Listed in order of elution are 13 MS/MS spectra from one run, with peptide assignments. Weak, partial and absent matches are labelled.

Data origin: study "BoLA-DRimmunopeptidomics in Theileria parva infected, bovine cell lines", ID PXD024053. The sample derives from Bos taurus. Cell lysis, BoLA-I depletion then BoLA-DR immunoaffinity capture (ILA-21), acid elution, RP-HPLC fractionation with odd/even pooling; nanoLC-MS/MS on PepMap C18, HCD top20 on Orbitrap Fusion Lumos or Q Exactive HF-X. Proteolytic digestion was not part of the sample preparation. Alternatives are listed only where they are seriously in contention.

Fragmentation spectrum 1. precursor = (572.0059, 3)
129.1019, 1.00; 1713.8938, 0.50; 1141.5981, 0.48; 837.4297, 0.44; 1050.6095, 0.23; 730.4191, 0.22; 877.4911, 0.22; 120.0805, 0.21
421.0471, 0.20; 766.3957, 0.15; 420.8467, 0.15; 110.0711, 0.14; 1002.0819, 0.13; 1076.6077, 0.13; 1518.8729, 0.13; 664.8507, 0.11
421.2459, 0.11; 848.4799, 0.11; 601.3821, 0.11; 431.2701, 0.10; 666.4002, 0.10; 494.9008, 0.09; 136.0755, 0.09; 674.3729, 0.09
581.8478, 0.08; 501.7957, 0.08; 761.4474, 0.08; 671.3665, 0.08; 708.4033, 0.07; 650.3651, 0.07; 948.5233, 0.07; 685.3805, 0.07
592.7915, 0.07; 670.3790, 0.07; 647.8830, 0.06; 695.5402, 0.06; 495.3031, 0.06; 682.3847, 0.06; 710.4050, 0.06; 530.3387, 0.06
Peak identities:
Imm-H	110.0711
Imm-F	120.0805
y1-H2O	129.1019
y13++	708.4033
y7	761.4474
y8	848.4799
Match: VAKHFVALSTNTAKVK
Confidence: about even, 60%

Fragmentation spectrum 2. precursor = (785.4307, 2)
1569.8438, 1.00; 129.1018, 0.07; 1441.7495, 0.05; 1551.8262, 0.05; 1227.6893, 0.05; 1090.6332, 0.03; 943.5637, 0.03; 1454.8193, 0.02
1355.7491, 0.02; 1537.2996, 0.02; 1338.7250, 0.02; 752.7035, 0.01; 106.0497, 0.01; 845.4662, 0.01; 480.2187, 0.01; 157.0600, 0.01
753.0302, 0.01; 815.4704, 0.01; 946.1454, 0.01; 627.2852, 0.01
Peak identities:
y1-H2O	129.1018
b4	480.2187
b5	627.2852
y8	815.4704
y9	943.5637
y10	1090.6332
y11	1227.6893
y12-NH3	1338.7250
y12	1355.7491
y13	1454.8193
prec	1569.8438
Match: DVQHFKVLRDGAGK
Confidence: highly likely, 90%
Molecular formula: C69H112N22O20; Matched intensity: 86%; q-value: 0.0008; Species: Bos taurus

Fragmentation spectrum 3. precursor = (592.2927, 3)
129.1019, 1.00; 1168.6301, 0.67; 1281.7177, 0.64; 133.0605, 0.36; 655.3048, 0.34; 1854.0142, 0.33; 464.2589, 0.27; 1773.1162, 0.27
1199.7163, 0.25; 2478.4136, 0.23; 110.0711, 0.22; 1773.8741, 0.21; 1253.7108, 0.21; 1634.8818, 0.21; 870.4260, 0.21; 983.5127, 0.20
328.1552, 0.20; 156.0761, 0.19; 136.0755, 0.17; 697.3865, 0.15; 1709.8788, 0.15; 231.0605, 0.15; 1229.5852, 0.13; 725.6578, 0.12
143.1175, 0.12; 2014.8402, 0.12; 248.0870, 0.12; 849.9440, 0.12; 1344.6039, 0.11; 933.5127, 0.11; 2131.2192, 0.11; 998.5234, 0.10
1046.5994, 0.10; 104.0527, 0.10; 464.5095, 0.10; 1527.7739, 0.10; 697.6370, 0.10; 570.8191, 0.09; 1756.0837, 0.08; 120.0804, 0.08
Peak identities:
Imm-M	104.0527
y1	133.0605
a2	143.1175
y2-NH3	231.0605
y2	248.0870
b12	1168.6301
a13	1253.7108
b13	1281.7177
b15	1527.7739
Match: GLKPLKNSSDGALMDDN
Confidence: highly likely, 90%
Molecular formula: C73H123N21O28S; Matched intensity: 29%; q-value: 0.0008; Species: Bos taurus

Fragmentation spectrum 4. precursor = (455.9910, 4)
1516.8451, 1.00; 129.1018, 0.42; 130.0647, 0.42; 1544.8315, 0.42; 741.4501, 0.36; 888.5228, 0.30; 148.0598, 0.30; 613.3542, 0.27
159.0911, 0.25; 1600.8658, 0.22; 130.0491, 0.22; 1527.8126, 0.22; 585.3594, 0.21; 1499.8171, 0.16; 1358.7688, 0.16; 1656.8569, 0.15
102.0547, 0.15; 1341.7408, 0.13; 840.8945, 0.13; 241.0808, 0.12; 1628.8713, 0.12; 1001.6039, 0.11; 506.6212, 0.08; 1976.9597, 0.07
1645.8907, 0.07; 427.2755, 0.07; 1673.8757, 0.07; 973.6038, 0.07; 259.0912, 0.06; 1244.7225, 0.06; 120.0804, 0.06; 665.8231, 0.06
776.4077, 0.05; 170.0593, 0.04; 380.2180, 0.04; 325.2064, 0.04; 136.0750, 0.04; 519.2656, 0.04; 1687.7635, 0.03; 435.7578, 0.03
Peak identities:
Imm-E	102.0547
Imm-F	120.0804
y1-H2O	130.0491
y1	148.0598
Imm-W	159.0911
y2-H2O	259.0912
b4	427.2755
b7-H2O++	435.7578
a5	585.3594
b5	613.3542
b6	741.4501
b7	888.5228
a8	973.6038
b8	1001.6039
b10	1244.7225
b11-NH3	1341.7408
b11	1358.7688
a12	1516.8451
b12-NH3	1527.8126
b12	1544.8315
a13	1645.8907
b13-NH3	1656.8569
b13	1673.8757
Match: RKAAWKFIKDNWEE
Confidence: almost certain, 99%
Molecular formula: C85H125N23O22; Matched intensity: 69%; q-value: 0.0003; Species: Bos taurus

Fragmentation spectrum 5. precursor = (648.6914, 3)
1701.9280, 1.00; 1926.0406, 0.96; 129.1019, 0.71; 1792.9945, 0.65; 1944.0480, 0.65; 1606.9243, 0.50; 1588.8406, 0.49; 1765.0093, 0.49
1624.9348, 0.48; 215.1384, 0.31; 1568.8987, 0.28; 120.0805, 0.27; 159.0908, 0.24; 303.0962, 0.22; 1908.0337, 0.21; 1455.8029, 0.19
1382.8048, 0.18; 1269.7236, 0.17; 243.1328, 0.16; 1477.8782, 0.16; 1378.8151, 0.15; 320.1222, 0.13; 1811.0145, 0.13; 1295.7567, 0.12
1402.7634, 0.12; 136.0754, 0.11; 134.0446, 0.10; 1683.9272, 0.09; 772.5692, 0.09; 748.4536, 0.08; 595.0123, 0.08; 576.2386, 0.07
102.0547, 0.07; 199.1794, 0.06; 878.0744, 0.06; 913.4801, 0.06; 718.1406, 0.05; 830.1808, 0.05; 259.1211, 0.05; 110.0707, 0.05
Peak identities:
a1	102.0547
y1	134.0446
Imm-W	159.0908
a2	215.1384
b2	243.1328
y2	320.1222
b12++	748.4536
b11-H2O	1378.8151
y11	1402.7634
b12-H2O	1477.8782
y12	1588.8406
b13-H2O	1606.9243
b13	1624.9348
y13-H2O	1683.9272
y13	1701.9280
b14-H2O	1792.9945
b14	1811.0145
prec	1944.0480
Match: EIIWKKEKNKVVEWD
Confidence: highly likely, 90%
Molecular formula: C91H142N22O25; Matched intensity: 55%; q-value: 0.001; Species: Bos taurus

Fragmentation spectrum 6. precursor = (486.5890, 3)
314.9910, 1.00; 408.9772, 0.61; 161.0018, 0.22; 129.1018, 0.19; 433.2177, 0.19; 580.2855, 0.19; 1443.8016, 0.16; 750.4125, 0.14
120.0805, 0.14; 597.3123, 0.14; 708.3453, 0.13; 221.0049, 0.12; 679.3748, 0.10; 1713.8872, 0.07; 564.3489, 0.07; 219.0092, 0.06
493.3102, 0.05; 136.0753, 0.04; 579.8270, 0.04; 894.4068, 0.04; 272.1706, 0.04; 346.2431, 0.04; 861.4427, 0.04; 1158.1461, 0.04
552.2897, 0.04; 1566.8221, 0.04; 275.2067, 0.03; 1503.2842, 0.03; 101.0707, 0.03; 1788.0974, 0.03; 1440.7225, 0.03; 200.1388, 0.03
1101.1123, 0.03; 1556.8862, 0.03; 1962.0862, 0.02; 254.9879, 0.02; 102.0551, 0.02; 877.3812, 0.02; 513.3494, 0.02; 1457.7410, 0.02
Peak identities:
Imm-Q	101.0707
Imm-E	102.0551
Imm-F	120.0805
y1-H2O	129.1018
y2	275.2067
y3	346.2431
b3	433.2177
y4	493.3102
a4	552.2897
y5	564.3489
b4	580.2855
y6	679.3748
b5	708.3453
y7	750.4125
y8-NH3	861.4427
b7-NH3	877.3812
b7	894.4068
prec	1457.7410
Match: RFEFQADAFAKK
Confidence: almost certain, 99%
Molecular formula: C68H100N18O18; Matched intensity: 35%; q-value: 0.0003; Species: Bos taurus
Probably mixed in: NPQKKNYIFLRNAAEELKPR, 5+, precursor 486.67. Ions: y2 272.1706, y4 513.3494, y12 1443.8016, y13 1556.8862, y16 1962.0862

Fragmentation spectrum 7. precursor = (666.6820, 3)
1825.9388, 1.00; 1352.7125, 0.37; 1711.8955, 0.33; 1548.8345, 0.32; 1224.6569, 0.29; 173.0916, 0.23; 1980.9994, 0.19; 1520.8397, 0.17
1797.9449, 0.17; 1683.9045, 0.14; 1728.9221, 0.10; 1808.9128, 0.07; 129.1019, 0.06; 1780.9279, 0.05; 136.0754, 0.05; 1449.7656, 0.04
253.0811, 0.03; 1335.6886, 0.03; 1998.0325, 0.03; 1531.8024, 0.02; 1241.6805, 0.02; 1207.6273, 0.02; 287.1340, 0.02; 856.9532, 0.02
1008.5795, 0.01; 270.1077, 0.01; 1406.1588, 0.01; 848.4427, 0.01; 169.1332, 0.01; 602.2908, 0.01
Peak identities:
Imm-Y	136.0754
y2	173.0916
y3-NH3	270.1077
y3	287.1340
b8	1008.5795
b10-NH3	1207.6273
b10	1224.6569
b11-NH3	1335.6886
b11	1352.7125
b12	1449.7656
a13	1520.8397
b13-NH3	1531.8024
b13	1548.8345
a14	1683.9045
b14	1711.8955
a15	1797.9449
b15-NH3	1808.9128
b15	1825.9388
prec	1998.0325
Match: RRGHLFLQTDQPVYNPG
Confidence: highly likely, 90%
Molecular formula: C89H136N28O25; Matched intensity: 87%; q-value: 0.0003

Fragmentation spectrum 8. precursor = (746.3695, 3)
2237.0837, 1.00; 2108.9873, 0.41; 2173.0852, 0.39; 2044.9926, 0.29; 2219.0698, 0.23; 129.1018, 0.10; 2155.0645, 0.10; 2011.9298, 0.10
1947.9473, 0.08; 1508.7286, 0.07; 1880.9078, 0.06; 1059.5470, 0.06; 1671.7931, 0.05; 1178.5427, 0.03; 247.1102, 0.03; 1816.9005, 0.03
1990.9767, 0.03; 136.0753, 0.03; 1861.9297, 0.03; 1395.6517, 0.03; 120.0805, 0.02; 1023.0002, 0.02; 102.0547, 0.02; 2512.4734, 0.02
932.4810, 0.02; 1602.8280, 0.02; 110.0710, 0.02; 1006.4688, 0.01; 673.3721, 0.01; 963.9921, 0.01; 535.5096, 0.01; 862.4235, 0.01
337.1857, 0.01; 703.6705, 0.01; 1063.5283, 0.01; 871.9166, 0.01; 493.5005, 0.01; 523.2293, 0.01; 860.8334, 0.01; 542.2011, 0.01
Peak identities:
y2	247.1102
y18+++	703.6705
y9	1059.5470
b10	1178.5427
y16-CH4SO	1816.9005
y16	1880.9078
y17-CH4SO	1947.9473
b17	1990.9767
y17	2011.9298
y18-CH4SO	2044.9926
y18	2108.9873
prec	2237.0837
Match: KPMSQMRM(ox)ATPMLMRALPM
Confidence: about even, 40%
Not ruled out: KPMSQM(ox)RMATPMLMRALPM (less likely, 35%); KPM(ox)SQMRMATPMLMRALPM (less likely, 10%)
Positional isomers that this scan does not fully resolve.

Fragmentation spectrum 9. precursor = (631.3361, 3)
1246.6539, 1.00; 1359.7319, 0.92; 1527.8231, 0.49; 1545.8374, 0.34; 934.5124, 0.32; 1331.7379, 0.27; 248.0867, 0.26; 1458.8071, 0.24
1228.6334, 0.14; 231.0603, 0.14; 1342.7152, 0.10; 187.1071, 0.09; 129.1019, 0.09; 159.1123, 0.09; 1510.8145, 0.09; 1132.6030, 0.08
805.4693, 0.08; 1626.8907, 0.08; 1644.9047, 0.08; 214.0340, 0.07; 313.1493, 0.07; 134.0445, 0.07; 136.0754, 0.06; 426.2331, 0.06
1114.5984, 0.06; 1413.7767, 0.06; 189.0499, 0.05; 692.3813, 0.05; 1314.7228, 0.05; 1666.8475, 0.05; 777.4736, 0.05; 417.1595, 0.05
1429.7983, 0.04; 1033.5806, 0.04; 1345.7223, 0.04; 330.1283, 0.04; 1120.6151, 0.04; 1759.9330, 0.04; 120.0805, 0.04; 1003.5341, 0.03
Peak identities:
Imm-F	120.0805
y1	134.0445
Imm-Y	136.0754
internal VS-CO	159.1123
internal VS	187.1071
y2-NH3	231.0603
y2	248.0867
internal PTN	313.1493
y3-NH3	330.1283
y4-NH3	417.1595
internal PTNI	426.2331
b5	692.3813
a6	777.4736
b6	805.4693
b7	934.5124
b9-H2O	1114.5984
b9	1132.6030
b10-H2O	1228.6334
b10	1246.6539
a11	1331.7379
b11-NH3	1342.7152
b11	1359.7319
b12	1458.8071
b13-H2O	1527.8231
b13	1545.8374
b14-H2O	1626.8907
b14	1644.9047
Match: KRPFYIEPTNIVSVND
Confidence: almost certain, 99%
Molecular formula: C86H134N22O26; Matched intensity: 88%; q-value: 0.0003; Species: Bos taurus

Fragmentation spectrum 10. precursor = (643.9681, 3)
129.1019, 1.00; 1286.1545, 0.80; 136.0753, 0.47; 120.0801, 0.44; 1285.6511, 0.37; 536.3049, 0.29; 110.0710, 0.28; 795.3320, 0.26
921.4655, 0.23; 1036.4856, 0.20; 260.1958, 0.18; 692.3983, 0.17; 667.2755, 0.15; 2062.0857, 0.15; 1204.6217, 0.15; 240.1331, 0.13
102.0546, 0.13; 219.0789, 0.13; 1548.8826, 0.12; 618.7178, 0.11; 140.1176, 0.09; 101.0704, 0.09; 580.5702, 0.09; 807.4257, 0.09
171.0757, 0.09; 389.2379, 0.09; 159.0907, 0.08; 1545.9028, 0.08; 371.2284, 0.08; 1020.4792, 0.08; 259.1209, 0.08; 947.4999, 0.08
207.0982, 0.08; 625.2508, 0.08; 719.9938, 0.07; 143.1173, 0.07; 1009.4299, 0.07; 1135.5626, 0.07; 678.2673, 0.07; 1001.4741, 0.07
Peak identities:
Imm-Q	101.0704
Imm-E	102.0546
Imm-F	120.0801
Imm-Y	136.0753
a2	219.0789
y2	260.1958
y3-H2O	371.2284
y3	389.2379
y4	536.3049
b5	667.2755
y6	692.3983
b6	795.3320
y7	807.4257
y8	921.4655
b8	1009.4299
y9	1036.4856
y10	1135.5626
Match: DMKEYQVDNDGVFEKL
Confidence: almost certain, 99%
Molecular formula: C84H128N20O30S; Matched intensity: 43%; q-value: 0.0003; Species: Bos taurus

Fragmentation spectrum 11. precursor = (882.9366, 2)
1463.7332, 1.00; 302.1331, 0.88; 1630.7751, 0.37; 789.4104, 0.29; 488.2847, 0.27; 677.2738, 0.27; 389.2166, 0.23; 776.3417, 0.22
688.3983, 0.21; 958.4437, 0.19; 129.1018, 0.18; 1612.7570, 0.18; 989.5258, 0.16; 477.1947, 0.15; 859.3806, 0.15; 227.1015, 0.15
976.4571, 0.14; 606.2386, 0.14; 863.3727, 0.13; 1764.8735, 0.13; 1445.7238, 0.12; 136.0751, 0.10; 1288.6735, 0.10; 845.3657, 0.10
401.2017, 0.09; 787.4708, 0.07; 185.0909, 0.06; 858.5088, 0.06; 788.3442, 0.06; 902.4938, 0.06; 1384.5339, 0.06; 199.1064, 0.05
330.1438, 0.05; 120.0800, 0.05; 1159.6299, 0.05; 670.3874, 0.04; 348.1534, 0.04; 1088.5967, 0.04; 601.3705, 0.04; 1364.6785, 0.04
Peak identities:
Imm-Y	136.0751
b2	185.0909
internal PE-CO	199.1064
internal PE	227.1015
y3	302.1331
b3-H2O	330.1438
b3	348.1534
internal PYK	389.2166
y4	401.2017
b4	477.1947
internal PYKV	488.2847
b5	606.2386
b6	677.2738
b7	776.3417
y7	789.4104
b8-H2O	845.3657
b8	863.3727
y8	902.4938
b9-H2O	958.4437
b9	976.4571
y9	989.5258
y10	1088.5967
y11	1159.6299
y12	1288.6735
b12	1364.6785
b13-H2O	1445.7238
b13	1463.7332
Match: PSYEEAVSLPYKVPEG
Confidence: almost certain, 99%
Molecular formula: C81H121N17O27; Matched intensity: 76%; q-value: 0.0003; Species: Bos taurus

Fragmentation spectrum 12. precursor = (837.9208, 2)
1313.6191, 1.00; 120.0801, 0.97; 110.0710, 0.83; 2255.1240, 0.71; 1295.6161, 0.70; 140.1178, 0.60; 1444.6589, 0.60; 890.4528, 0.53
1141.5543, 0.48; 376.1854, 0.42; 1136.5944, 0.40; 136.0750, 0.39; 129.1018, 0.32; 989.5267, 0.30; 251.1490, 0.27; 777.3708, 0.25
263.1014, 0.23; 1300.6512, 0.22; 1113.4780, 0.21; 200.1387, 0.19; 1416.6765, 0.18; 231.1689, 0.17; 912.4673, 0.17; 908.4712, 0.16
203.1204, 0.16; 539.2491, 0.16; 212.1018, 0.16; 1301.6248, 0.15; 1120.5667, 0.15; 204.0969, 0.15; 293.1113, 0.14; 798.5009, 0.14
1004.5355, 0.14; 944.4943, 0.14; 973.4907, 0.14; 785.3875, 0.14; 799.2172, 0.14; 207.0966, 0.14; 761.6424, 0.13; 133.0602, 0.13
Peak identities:
Imm-F	120.0801
y1	133.0602
Imm-Y	136.0750
y2	204.0969
b2	263.1014
b3	376.1854
b4	539.2491
y8	777.3708
b6	785.3875
y9	890.4528
y10	989.5267
y11	1136.5944
Match: FDLYFVLDKSGSVAN
Confidence: almost certain, 99%
Molecular formula: C78H115N17O24; Matched intensity: 32%; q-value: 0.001; Species: Bos taurus

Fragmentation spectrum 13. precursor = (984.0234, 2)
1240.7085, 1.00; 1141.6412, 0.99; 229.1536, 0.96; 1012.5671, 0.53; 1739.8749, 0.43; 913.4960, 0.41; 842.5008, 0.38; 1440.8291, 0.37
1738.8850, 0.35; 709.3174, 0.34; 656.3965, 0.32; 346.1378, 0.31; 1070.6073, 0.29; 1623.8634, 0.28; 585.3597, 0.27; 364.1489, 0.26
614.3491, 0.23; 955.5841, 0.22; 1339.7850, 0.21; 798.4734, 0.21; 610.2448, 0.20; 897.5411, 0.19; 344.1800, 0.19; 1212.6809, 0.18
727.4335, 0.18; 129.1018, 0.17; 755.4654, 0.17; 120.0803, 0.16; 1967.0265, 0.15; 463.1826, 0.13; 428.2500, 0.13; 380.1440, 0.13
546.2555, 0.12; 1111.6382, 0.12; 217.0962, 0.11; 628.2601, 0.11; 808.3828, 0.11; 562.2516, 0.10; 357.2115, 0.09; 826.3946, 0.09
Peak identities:
Imm-F	120.0803
b2-H2O	217.0962
y2	229.1536
y3	344.1800
b3-H2O	346.1378
internal KID	357.2115
b3	364.1489
internal SEY	380.1440
internal AKID	428.2500
y5	585.3597
b5-H2O	610.2448
b5	628.2601
y6	656.3965
b6-H2O	709.3174
y7	755.4654
b7-H2O	808.3828
b7	826.3946
y8	842.5008
y9	955.5841
y10	1070.6073
y11	1141.6412
y12	1240.7085
y13	1339.7850
y14	1440.8291
b15	1623.8634
b16	1738.8850
b16 iso1	1739.8749
prec	1967.0265
Match: FSEYTVVADISVAKIDPL
Confidence: almost certain, 99%
Molecular formula: C91H143N19O29; Matched intensity: 77%; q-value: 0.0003; Species: Bos taurus